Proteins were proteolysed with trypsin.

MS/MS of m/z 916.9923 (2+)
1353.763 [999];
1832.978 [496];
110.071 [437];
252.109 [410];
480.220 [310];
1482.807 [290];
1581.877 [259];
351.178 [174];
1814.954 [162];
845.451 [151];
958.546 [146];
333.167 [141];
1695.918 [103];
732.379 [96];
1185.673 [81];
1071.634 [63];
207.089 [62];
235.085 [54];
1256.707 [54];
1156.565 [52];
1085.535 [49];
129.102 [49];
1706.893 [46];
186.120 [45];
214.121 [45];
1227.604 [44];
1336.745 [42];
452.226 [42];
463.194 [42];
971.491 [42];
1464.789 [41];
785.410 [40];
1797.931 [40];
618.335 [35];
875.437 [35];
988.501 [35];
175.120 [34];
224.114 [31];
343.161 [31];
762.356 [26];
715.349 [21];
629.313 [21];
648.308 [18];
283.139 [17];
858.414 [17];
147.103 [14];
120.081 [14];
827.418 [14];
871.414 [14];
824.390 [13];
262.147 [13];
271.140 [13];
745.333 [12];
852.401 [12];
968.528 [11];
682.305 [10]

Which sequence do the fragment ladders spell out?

Precursor record: m/z 916.9923 | charge 2+ | neutral mass 1831.970 Da.

y series, C-terminal residue first, counted from water plus a proton (19.018):
y1 175.120: +156.102 = R
y 618.335: +443.215 = unidentified residues
y 732.379: +114.044 = N
y 958.546: +226.167 = a gap consistent with L/I + L/I
y 1071.634: +113.088 = L/I
y 1185.673: +114.039 = N
y 1256.707: +71.034 = A
y 1353.763: +97.056 = P
y 1482.807: +129.044 = E
y 1581.877: +99.070 = V
y 1695.918: +114.041 = N
Beyond the last y ion, up to the whole peptide (MH+): 137.06 = H

Start at 1.007 (a proton) and follow the b series from the N-terminus:
b2 252.109: +251.102 = a gap (could be H + N, in either order)
b3 351.178: +99.069 = V
b4 480.220: +129.042 = E
b6 648.308: +168.088 = a gap (could be A + P, in either order)
b7 762.356: +114.048 = N
b8 875.437: +113.081 = L/I

Together the steps give HNVEPANL<226.167>N<443.215>R, with each open stretch written as its mass. Each L may be isoleucine.

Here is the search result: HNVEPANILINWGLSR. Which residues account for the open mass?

226.167 Da is LI, whose residues add up to 226.168.
443.215 Da is WGLS, whose residues add up to 443.217.
The peptide's calculated mass is 1831.969 Da.

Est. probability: 0.99
Ions assigned: {"imm H": 110.071, "y1": 175.120, "int(NV)": 214.121, "a2": 224.114, "b2-NH3": 235.085, "b2": 252.109, "int(PAN)": 283.139, "b3-H2O": 333.167, "int(NVE)": 343.161, "b3": 351.178, "a4": 452.226, "b4-NH3": 463.194, "b4": 480.220, "y5": 618.335, "b6": 648.308, "y6-NH3": 715.349, "y6": 732.379, "b7-NH3": 745.333, "b7": 762.356, "b8-NH3": 858.414, "b8": 875.437, "y8": 958.546, "b9-NH3": 971.491, "y9": 1071.634, "y10": 1185.673, "y11": 1256.707, "y12-NH3": 1336.745, "y12": 1353.763, "y13-H2O": 1464.789, "y13": 1482.807, "y14": 1581.877, "y15": 1695.918, "precursor": 1832.978}